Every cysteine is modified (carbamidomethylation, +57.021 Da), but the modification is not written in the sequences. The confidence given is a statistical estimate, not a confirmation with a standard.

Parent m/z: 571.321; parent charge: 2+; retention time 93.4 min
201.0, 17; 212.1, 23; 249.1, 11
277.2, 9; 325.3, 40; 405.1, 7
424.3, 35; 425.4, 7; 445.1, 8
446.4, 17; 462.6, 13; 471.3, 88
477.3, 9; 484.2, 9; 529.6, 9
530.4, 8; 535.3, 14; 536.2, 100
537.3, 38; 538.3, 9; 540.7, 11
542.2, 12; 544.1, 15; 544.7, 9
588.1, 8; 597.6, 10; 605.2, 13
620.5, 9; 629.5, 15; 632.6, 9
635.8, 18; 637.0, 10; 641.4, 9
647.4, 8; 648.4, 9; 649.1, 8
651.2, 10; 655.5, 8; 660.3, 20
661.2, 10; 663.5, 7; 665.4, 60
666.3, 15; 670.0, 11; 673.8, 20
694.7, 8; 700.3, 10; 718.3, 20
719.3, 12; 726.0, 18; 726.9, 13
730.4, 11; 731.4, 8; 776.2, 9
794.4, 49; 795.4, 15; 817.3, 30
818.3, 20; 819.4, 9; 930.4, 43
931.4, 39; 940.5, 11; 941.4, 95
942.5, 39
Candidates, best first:
1) AEFEQIVLGK(+8) | almost certain
Chemical formula: C46[13C]6H84N10[15N]2O16; Calculated mass: 1140.6270 Da; Explained intensity: 59%; Protein match: Uridine phosphorylase 1 (UPP1, Q16831); Position in protein: 165-174; Neutral mass: 1140.627 Da
Ions assigned: b2 201.0, y2 212.1, y3 325.3, y4 424.3, y4+i 425.4, y8^2 471.3, y9^2 536.2, b5-NH3 588.1, b5 605.2, y6-NH3 648.4, y6 665.4, y6+i 666.3, b6-H2O 700.3, b6 718.3, b6+i 719.3, y7 794.4, y7+i 795.4, b7 817.3, b7+i 818.3, b8 930.4, y8 941.4, y8+i 942.5

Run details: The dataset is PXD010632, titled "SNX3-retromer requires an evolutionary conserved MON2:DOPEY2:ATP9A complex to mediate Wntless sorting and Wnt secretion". The sample originates from Homo sapiens. Sample conditions: strain: RPE-1; material: cell lysate; extract: GFP nanotrap immunoprecipitation; silac channels: GFP (light), GFP-SNX3 (medium), GFP-SNX12 (heavy). Peptides were generated by digestion with trypsin. Acquisition: CID on LTQ Orbitrap Velos. Fragment masses are of low resolution, good to about 0.5 m/z.